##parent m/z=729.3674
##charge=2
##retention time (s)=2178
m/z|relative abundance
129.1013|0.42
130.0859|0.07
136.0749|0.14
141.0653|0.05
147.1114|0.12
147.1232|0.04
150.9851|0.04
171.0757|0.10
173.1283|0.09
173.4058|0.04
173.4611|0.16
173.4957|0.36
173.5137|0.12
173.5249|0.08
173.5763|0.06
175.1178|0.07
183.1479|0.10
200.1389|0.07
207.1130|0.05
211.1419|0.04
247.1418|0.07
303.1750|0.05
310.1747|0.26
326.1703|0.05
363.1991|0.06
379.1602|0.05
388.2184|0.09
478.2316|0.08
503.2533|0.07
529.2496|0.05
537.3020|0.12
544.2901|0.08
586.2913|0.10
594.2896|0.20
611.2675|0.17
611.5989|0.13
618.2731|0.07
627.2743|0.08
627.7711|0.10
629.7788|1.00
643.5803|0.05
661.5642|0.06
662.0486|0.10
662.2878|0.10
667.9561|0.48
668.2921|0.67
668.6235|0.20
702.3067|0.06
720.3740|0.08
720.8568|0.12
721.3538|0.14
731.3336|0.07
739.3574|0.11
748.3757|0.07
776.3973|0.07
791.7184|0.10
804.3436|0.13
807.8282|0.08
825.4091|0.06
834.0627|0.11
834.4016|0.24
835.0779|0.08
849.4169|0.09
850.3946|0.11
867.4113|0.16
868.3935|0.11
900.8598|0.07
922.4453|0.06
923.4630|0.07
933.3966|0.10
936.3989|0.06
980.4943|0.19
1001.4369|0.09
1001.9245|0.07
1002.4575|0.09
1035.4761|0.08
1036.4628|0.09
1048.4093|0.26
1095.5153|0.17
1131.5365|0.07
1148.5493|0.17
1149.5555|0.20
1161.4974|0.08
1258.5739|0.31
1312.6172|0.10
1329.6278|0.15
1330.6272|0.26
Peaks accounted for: y1 147.1114, y2 310.1747, y4 537.3020, y6 739.3574, y7 867.4113, y8 980.4943, y9 1095.5153, y10 1258.5739, y11 1329.6278, b2 200.1389, b3 363.1991, b4 478.2316, b9 1035.4761, b10 1148.5493, y1-H2O 129.1013, y1-NH3 130.0859, y6-H2O 721.3538, y7-H2O 849.4169, y7-NH3 850.3946, y11-NH3 1312.6172, b10-NH3 1131.5365, p-H2O²⁺ 720.3740, p-NH3²⁺ 720.8568, immonium Y 136.0749, b10 M+1 1149.5555
Best match: KAYDLQSDNLYK - 0.99
Modifications: none
Formula: C65H100N16O22
Explained intensity: 31%
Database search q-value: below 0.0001
Neutral mass: 1456.720 Da
Residues whose order the peaks leave open: S7-D8

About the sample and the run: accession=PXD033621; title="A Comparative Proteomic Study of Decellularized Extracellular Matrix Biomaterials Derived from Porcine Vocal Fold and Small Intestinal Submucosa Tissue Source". Species sampled: Sus scrofa. Digestion: trypsin. The mass spectrometer was Orbitrap Fusion.